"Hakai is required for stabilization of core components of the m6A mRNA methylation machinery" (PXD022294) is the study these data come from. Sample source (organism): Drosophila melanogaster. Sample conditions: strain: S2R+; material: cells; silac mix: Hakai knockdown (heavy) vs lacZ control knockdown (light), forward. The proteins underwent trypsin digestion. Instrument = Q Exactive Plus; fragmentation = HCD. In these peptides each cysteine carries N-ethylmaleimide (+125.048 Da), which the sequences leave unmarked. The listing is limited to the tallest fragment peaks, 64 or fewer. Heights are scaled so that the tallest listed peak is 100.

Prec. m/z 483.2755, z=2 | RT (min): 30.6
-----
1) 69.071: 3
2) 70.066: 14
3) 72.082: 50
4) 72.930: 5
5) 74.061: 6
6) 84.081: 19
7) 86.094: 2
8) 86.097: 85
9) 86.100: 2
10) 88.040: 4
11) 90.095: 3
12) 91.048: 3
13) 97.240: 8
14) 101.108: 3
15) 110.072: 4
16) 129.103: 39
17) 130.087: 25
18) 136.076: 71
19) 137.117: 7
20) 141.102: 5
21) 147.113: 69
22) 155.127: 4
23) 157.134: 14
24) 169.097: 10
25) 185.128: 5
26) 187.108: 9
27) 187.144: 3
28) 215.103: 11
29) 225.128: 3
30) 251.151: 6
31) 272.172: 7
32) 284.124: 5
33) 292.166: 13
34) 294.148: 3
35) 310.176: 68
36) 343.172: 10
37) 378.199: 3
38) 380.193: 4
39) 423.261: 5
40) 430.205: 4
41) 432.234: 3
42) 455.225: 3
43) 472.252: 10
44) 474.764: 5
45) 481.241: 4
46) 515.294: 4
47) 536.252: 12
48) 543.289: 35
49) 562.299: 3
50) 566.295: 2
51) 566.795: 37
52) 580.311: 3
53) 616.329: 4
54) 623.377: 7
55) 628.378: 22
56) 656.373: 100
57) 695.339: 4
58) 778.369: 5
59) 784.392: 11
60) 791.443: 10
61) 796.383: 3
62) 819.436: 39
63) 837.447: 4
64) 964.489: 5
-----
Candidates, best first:
- RADSLIYK - 0.98
Modifications: none
Precursor error: +2.3 ppm
Intensity explained: 67%
Organism: Drosophila melanogaster
Neutral mass: 964.536 Da
Residues whose order the peaks leave open: R1-D3
What each peak is:
* 147.113 = y1
* 310.176 = y2
* 423.261 = y3
* 623.377 = y5
* 343.172 = b3
* 430.205 = b4
* 543.289 = b5
* 656.373 = b6
* 819.436 = b7
* 129.103 = y1-18
* 130.087 = y1-17
* 292.166 = y2-18
* 515.294 = a5
* 628.378 = a6
* 791.443 = a7
* 474.764 = parent-17(2+)
* 84.081 = imm(K-17)
* 86.097 = imm(L/I)
* 88.040 = imm(D)
* 101.108 = imm(K)
* 136.076 = imm(Y)